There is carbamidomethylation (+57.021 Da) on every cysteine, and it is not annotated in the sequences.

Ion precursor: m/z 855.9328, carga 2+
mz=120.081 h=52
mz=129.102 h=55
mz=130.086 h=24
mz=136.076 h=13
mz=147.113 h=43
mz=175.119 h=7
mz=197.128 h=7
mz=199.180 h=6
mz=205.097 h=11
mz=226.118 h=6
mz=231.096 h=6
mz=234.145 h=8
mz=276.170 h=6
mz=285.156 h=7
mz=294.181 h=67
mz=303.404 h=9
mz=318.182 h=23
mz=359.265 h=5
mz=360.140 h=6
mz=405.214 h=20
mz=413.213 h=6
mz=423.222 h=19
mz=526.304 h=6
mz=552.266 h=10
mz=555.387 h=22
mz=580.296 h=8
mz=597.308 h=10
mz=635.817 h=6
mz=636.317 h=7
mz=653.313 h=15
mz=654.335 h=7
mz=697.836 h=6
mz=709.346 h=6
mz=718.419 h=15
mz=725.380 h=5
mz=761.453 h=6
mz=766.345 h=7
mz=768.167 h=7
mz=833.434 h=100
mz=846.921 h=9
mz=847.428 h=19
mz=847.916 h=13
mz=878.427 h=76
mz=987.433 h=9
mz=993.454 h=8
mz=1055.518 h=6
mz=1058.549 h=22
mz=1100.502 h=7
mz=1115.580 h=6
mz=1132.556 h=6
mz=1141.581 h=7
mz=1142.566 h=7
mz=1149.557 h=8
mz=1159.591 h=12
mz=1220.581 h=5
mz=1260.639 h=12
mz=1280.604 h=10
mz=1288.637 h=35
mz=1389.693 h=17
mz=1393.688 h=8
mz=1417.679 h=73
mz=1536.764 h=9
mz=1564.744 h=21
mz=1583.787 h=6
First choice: FGIIMRDPQTEEFK, near certain, 99%
PTMs: none
Elemental formula: C77H119N19O23S
Theoretical neutral mass: 1709.8447 Da
Mass error: +3.7 ppm
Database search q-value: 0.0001
Order not fixed by the main ion series: F1-G2, P8-Q9
Ion assignments:
- immonium F, 120.081
- y1-H2O+, 129.102
- y1-NH3+, 130.086
- y1+, 147.113
- b2+, 205.097
- internal PQ, 226.118
- internal TE, 231.096
- y2-H2O+, 276.170
- y2+, 294.181
- b3+, 318.182
- internal TEE, 360.140
- y3-H2O+, 405.214
- y3+, 423.222
- y4+, 552.266
- b10++, 580.296
- b11-H2O++, 635.817
- b11-NH3++, 636.317
- y5+, 653.313
- b12++, 709.346
- b7+, 833.434
- parent-H2O++, 846.921
- parent-NH3++, 847.428
- y7+, 878.427
- y8+, 993.454
- b9+, 1058.549
- b10-H2O+, 1141.581
- b10-NH3+, 1142.566
- y9+, 1149.557
- b10+, 1159.591
- a11+, 1260.639
- y10+, 1280.604
- b11+, 1288.637
- a12+, 1389.693
- y11+, 1393.688
- b12+, 1417.679
- b13+, 1564.744

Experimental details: The sample was obtained from Homo sapiens. Sample conditions: material: cells; extract: anti-Flag immunoprecipitation. Enzyme: trypsin. Tandem mass spectra were obtained on Q Exactive HF by means of HCD fragmentation.